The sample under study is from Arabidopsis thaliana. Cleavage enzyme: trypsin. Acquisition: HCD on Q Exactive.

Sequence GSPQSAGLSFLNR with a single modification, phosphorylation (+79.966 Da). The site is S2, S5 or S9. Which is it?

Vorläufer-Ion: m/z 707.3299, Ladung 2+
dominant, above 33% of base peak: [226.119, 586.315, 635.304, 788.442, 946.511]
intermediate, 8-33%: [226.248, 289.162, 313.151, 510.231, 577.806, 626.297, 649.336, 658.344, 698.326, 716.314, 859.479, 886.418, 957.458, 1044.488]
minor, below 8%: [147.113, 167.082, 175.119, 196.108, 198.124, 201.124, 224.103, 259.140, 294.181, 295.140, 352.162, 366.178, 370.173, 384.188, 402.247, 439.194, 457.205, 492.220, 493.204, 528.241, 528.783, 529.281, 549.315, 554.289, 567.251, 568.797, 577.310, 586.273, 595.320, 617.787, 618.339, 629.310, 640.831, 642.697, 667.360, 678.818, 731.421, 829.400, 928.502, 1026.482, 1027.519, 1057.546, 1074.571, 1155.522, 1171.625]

S9 carries the modification: GSPQSAGLS(+79.97)FLNR. S9 accounts for y5 at 716.314, y7 at 886.418 and y8 at 957.458, which S5 cannot do. Judged by y11^2+ at 635.304, y7 at 886.418 and y9 at 1044.488, the fit is to S9 and not to S2.

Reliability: 99%
Fragment matches:
  175.12 y1
  198.12 internal-PQ-CO
  224.10 b3-H2O
  226.12 internal-PQ
  289.16 y2
  295.14 internal-SPQ-H2O
  313.15 internal-SPQ
  352.16 b4-H2O
  370.17 b4
  384.19 internal-PQSA
  402.25 y3
  439.19 b5-H2O
  457.21 b5
  510.23 b6-H2O
  528.24 b6
  549.32 y4
  567.25 b7-H2O
  586.32 y11-H3PO4^2+
  618.34 y5-H3PO4
  626.30 y11-H2O^2+
  635.30 y11^2+
  658.34 precursor-H3PO4^2+
  678.82 y12^2+
  698.33 precursor-H2O^2+
  716.31 y5
  731.42 y6-H3PO4
  788.44 y7-H3PO4
  829.40 y6
  859.48 y8-H3PO4
  886.42 y7
  946.51 y9-H3PO4
  957.46 y8
  1026.48 y9-H2O
  1027.52 b11-H3PO4
  1044.49 y9
  1074.57 y10-H3PO4
  1155.52 y10-NH3
  1171.63 y11-H3PO4